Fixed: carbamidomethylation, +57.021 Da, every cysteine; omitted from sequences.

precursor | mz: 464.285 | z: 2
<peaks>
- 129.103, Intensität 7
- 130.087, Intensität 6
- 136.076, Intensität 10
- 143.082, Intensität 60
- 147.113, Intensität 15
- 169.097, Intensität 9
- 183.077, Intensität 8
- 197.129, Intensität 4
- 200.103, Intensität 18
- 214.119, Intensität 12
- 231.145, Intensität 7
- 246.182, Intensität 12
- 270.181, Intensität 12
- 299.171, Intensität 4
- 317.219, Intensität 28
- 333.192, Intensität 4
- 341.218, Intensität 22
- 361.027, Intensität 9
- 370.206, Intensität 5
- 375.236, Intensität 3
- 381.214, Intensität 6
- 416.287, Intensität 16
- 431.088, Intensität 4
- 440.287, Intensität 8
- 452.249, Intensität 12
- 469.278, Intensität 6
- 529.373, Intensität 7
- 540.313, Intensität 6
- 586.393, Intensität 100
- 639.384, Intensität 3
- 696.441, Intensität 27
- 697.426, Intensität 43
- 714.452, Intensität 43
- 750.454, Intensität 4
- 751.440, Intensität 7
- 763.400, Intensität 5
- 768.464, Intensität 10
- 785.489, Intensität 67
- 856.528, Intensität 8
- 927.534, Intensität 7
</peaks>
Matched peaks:
129.103 y1-H2O
130.087 y1-NH3
143.082 b2
147.113 y1
200.103 internal-AQ
214.119 b3
246.182 y2
270.181 internal-GLV
299.171 internal-QGL
317.219 y3
341.218 internal-GLVA
370.206 internal-AQGL
416.287 y4
529.373 y5
586.393 y6
697.426 y7-NH3
714.452 y7
768.464 y8-NH3
785.489 y8
856.528 y9
Peptide candidates:
1) AAAQGLVAVK, confident, 99%
Modifications: none
Formula: C41H74N12O12
Share of listed intensity explained: 77%
Bond coverage: 9 of 9
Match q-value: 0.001
Organism: Trichoplusia ni
Observed mass: 926.555 Da

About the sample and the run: The study covers Spodoptera frugiperda and Trichoplusia ni. Sample conditions: strain: High Five; material: cells; extract: tryptic peptides, high pH reversed-phase prefractionated; method: MaxQuant Andromeda peak list, HCD FTMS. Cleavage enzyme: trypsin. Note that fragments of known charge are reported as if singly charged.